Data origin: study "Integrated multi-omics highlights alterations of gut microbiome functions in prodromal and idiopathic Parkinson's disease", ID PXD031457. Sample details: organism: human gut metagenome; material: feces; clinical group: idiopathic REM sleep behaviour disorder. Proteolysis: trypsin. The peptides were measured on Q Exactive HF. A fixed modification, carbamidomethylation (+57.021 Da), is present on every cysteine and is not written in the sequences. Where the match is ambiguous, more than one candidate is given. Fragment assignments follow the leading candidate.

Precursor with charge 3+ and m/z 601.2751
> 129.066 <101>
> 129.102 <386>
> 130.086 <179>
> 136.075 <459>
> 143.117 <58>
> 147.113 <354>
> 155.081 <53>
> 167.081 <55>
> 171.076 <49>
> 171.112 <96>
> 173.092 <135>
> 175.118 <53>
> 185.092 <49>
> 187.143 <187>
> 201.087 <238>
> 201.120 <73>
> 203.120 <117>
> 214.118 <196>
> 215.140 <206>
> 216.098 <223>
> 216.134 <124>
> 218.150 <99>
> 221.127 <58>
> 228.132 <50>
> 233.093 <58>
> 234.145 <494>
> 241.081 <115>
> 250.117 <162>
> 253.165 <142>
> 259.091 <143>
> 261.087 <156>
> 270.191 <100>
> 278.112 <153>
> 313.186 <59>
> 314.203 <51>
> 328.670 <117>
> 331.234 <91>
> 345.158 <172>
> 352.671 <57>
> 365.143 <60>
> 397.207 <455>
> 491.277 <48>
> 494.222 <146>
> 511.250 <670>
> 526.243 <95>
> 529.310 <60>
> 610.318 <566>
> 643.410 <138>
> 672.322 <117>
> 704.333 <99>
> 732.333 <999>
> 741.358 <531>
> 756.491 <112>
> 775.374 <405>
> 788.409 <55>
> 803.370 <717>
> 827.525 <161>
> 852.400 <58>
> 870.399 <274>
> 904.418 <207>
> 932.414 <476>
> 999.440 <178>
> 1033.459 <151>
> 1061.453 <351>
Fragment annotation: y1-H2O 129.10; y1-NH3 130.09; Imm-Y 136.08; y1 147.11; int(AE-CO) 173.09; int(AE) 201.09; int(VN) 214.12; y2-H2O 216.13; int(EM-CO) 233.09; y2 234.15; int(EE-H2O) 241.08; int(NY-CO) 250.12; b2-NH3 253.17; int(EE) 259.09; int(EM) 261.09; b2 270.19; int(NY) 278.11; int(MVN) 345.16; int(NYS) 365.14; y3 397.21; y4-NH3 494.22; y4 511.25; y5 610.32; a6 704.33; b6 732.33; y6 741.36; a7 775.37; b7 803.37; y7 870.40; a8 904.42; b8 932.41; y8 999.44; a9 1033.46; b9 1061.45
Ranked matches:
#1 IRDTDMAEEMVNYSK 99%
Modified residues: none
Precursor error: +0.7 ppm
Share of listed intensity explained: 79%
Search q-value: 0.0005
Neutral mass: 1800.803 Da